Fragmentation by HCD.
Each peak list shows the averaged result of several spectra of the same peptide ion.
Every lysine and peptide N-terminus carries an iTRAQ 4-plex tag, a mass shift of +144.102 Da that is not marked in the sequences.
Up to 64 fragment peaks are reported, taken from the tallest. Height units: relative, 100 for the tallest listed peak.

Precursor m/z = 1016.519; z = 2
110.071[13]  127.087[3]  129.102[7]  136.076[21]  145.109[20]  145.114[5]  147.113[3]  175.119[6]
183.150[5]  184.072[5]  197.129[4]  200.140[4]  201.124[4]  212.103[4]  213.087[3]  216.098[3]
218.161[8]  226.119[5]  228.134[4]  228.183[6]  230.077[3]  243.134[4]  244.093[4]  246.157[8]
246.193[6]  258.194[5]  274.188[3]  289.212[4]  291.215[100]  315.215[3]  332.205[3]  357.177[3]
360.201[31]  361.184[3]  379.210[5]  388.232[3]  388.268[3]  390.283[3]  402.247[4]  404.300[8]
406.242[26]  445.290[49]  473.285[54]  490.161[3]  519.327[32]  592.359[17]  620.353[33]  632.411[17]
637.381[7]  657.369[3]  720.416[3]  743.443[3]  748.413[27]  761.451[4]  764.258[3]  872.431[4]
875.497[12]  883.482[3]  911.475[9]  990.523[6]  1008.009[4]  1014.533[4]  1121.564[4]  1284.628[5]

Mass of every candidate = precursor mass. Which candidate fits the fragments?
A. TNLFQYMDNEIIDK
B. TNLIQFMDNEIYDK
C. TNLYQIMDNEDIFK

Final answer: A, TNLFQYMDNEIIDK.

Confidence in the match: almost certain
What each peak is: 291.22 y1, 406.24 y2, 519.33 y3, 632.41 y4, 761.45 y5, 875.50 y6, 990.52 y7, 1121.56 y8, 1284.63 y9, 246.16 b1, 360.20 b2, 473.29 b3, 620.35 b4, 748.41 b5, 911.48 b6, 274.19 y1-NH3, 388.23 y2-H2O, 743.44 y5-H2O, 218.16 a1, 332.21 a2, 445.29 a3, 592.36 a4, 720.42 a5, 883.48 a6, 1008.01 p-NH3 2+, 200.14 internal NL-CO, 216.10 internal NE-CO, 228.13 internal NL, 230.08 internal DN, 243.13 internal EI, 244.09 internal NE, 357.18 internal NEI, 490.16 internal MDNE, 136.08 immonium Y, 145.11 intact tag